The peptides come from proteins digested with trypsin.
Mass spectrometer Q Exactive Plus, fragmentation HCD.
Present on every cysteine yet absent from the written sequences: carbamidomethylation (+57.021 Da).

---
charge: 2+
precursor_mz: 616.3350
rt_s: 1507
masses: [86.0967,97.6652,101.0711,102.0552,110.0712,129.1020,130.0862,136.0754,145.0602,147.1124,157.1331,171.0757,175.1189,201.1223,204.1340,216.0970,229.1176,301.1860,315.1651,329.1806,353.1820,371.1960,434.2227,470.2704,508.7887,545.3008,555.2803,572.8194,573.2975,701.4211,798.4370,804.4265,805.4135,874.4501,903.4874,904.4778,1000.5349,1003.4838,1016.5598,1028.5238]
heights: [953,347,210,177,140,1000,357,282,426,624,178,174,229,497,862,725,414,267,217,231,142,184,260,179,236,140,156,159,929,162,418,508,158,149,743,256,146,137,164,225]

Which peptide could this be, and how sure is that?
SGAIVVRDTEGK (secure, 99%)

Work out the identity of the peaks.
mz,ion
86.0967,imm. L/I
102.0552,imm. E
129.1020,y1-H2O
130.0862,y1-NH3
145.0602,b2
147.1124,y1
204.1340,y2
216.0970,b3
301.1860,a4
315.1651,y3-H2O
329.1806,b4
353.1820,y6++
434.2227,y4
470.2704,int(VVRD)
508.7887,y9++
572.8194,y11++
798.4370,b8
804.4265,y7
903.4874,y8
1000.5349,a10
1016.5598,y9
1028.5238,b10

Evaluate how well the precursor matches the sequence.
The error is -1.1 ppm, given a calculated m/z of 616.3357.

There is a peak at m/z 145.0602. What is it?
You are looking at b2 at m/z 145.0602, which corresponds to the first 2 residues (SG), charge 1+.

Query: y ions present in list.
y1, y2, y4, y6, y7, y8, y9 and y11.